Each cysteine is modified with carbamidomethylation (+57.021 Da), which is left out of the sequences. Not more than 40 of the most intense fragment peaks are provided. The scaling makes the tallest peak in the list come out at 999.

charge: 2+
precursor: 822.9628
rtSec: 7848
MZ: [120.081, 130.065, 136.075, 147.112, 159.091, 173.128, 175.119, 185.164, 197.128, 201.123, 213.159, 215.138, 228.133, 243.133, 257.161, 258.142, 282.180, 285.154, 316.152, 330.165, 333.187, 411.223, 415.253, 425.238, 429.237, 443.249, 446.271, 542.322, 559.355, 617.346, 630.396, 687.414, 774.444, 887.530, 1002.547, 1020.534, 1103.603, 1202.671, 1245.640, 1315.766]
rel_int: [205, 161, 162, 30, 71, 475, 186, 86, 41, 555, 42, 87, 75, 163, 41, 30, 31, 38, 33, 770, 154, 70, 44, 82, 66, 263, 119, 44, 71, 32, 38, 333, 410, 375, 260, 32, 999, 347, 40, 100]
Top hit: SLELVTDLSGALLGTR (99%)
Molecular formula: C71H125N19O25; Calculated monoisotopic mass: 1643.9094 Da; Mass error: +1.0 ppm; Bond coverage: 13 of 15; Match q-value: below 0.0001; Order not fixed by the main ion series: S1-L2, G14-T15
Peak assignments: 173.128 a2+, 175.119 y1+, 185.164 int LV-CO, 201.123 b2+, 213.159 int LV, 215.138 int LE-CO, 243.133 int LE, 258.142 int LSG, 316.152 int VTD, 330.165 b3+, 333.187 y3+, 415.253 a4+, 425.238 b4-H2O+, 443.249 b4+, 446.271 y4+, 542.322 b5+, 559.355 y5+, 630.396 y6+, 687.414 y7+, 774.444 y8+, 887.530 y9+, 1002.547 y10+, 1103.603 y11+, 1202.671 y12+, 1315.766 y13+

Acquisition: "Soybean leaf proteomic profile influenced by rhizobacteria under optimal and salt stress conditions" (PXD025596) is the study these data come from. The sample analysed here came from Glycine max. Sample conditions: material: leaf; setting: growth chamber, vermiculite; time: 28 days after planting. Proteins were cut into peptides with trypsin. MS used: Q Exactive HF.